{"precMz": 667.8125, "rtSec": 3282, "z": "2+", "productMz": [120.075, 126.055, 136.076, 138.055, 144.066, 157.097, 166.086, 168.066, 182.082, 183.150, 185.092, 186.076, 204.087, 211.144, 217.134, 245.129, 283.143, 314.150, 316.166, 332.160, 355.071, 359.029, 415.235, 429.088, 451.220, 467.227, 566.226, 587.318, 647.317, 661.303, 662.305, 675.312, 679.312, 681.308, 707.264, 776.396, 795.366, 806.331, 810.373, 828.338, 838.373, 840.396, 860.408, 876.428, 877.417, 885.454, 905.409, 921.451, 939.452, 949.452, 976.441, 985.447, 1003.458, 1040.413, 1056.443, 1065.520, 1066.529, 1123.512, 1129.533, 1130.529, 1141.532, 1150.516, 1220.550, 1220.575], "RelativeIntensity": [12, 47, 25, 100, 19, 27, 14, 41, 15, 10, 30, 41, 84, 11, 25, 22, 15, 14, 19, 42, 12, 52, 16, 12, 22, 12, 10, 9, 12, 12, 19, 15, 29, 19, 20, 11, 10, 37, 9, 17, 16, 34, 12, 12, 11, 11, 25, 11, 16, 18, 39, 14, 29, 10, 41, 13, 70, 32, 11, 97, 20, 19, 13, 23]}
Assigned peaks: [(166.086, "y1"), (840.396, "y7"), (1003.458, "y8"), (1150.516, "y9"), (185.092, "b2"), (332.160, "b3"), (795.366, "b7"), (1056.443, "b9"), (776.396, "y7-64"), (939.452, "y8-64"), (985.447, "y8-18"), (314.150, "b3-18"), (157.097, "a2"), (136.076, "Y immonium")]
Match: SPFYGDKM[Oxidation]NLF
Probability: 95%
Calculated monoisotopic mass: 1333.6013 Da
Share of listed intensity explained: 21%
Protein match: Serine/threonine-protein kinase Nek6 (NEK6, Q9HC98)
Position in protein: 245-255
Likely also present: IPFAVVGSDHEY, charge 2, m/z 667.33; its peaks: y1 182.082, b2 211.144, y6 707.264, y7 806.331, y9 976.441, y10 1123.512, y11 1220.550

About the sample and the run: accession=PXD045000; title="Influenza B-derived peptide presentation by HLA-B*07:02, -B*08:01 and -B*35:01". The sample derives from Homo sapiens. Recorded for this sample: strain: C1R.B*35:01; material: B-lymphoblastoid cells; genotype: transfected with HLA-B*35:01; treatment: uninfected; extract: HLA class I peptides immunopurified with W6/32 antibody; fraction: pool 2. No protease was used to prepare these peptides. These spectra were measured on Q Exactive.